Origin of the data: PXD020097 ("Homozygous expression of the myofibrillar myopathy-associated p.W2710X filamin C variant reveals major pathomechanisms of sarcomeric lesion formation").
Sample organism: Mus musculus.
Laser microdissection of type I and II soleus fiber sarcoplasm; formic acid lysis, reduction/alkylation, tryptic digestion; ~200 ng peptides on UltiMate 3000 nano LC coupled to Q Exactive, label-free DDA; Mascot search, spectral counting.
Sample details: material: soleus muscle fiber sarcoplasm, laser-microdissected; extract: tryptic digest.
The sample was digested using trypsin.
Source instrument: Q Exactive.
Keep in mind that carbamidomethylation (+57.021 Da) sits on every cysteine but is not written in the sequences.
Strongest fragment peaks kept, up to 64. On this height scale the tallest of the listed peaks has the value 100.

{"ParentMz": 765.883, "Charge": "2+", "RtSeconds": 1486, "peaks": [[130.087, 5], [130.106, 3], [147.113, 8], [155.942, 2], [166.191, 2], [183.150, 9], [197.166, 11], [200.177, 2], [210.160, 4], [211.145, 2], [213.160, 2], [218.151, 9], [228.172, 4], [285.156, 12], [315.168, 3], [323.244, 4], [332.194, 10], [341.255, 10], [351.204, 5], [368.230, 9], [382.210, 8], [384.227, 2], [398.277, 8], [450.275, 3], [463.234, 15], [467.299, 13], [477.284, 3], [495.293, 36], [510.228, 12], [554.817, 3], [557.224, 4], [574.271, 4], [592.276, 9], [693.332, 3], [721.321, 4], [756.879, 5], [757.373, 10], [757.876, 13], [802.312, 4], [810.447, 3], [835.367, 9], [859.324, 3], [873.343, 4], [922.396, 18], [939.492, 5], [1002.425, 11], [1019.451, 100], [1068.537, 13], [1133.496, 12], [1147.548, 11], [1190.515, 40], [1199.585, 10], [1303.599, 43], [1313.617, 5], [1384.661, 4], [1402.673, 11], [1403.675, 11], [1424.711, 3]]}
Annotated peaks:
147.113 → y1 +K
218.151 → y2 +A
332.194 → y3 +N
463.234 → y4 +M
592.276 → y5 +E
721.321 → y6 +E
835.367 → y7 +N
922.396 → y8 +S
1019.451 → y9 +P
510.228 → y9++
1133.496 → y10 +N
1190.515 → y11 +G
1303.599 → y12 +L
1402.673 → y13 +V
228.172 → b2 +KV
341.255 → b3 +L
398.277 → b4 +G
810.447 → b8
939.492 → b9 +E
1068.537 → b10 +E
1199.585 → b11 +M
1313.617 → b12 +N
1384.661 → b13 +A
130.087 → y1-NH3
315.168 → y3-NH3
574.271 → y5-H2O
1002.425 → y9-NH3
210.160 → b2-H2O
211.145 → b2-NH3
323.244 → b3-H2O
495.293 → b5-NH3
200.177 → a2
756.879 → p-H2O++
757.373 → p-NH3++
213.160 → internal VL
285.156 → internal LGN
382.210 → internal LGNP
384.227 → internal VLGN
557.224 → internal PSNEE
757.876 → p-NH3++ isotope
1403.675 → y13 isotope
First choice: KVLGNPSNEEMNAK [99%]
Theoretical neutral mass: 1529.7508 Da
Share of listed intensity explained: 85%
Cleavages seen: 13 of 13
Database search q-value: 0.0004
Source protein: Myosin light chain 1/3, skeletal muscle isoform (Myl1, P05977)
Protein positions: 87-100
Taxon: Mus musculus